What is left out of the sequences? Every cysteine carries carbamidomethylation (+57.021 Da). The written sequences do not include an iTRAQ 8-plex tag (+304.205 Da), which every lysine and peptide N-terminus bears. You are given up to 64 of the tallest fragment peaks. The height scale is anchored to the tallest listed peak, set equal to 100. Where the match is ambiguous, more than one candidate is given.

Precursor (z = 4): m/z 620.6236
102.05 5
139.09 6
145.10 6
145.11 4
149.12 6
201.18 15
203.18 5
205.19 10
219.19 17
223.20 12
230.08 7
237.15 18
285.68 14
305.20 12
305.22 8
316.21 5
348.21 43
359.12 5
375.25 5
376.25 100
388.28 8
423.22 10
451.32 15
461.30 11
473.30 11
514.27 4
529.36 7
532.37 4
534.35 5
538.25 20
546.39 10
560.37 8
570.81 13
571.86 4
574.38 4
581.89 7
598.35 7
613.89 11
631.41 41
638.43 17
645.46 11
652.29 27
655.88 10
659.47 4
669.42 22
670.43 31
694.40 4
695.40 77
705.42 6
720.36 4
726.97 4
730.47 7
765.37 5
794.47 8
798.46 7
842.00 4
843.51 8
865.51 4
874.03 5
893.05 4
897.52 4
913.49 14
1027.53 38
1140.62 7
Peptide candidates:
* APPVEDNILKVPM[+15.9949]K - 0.98
Modified residues: oxidation on M13; Formula: C91[13C]21H191N26[15N]3O30S; Calculated mass: 2478.4648 Da; Measured neutral mass: 2478.465 Da; Order not shown by the fragments: P3-V4
Ion assignments:
  102.05 Imm-E
  230.08 internal-DN
  305.22 cleaved tag
  316.21 y3-CH4SO++
  348.21 y3++
  359.12 internal-EDN
  376.25 b1
  423.22 internal-PPVE
  451.32 y1
  473.30 b2
  532.37 internal-KV
  534.35 y2-CH4SO
  538.25 internal-PPVED
  546.39 internal-LK
  581.89 y5-CH4SO++
  598.35 y2
  613.89 y5++
  631.41 y3-CH4SO
  638.43 y6-CH4SO++
  645.46 internal-LKV
  652.29 internal-PPVEDN
  659.47 internal-ILK
  669.42 b4
  670.43 y6++
  695.40 y3
  726.97 y7++
  730.47 y4-CH4SO
  794.47 y4
  798.46 b5
  843.51 b10++
  893.05 b11++
  897.52 y10-NH3++
  913.49 b6
  1027.53 b7
  1140.62 b8

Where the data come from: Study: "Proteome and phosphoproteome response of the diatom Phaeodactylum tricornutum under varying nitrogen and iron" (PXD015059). Sample source (organism): Phaeodactylum tricornutum. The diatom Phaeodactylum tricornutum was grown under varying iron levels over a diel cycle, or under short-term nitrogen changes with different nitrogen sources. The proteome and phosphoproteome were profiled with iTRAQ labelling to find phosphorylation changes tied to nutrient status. Recorded for this sample: material: cells; fraction: fraction 1. Tandem mass spectra were obtained on LTQ Orbitrap Velos.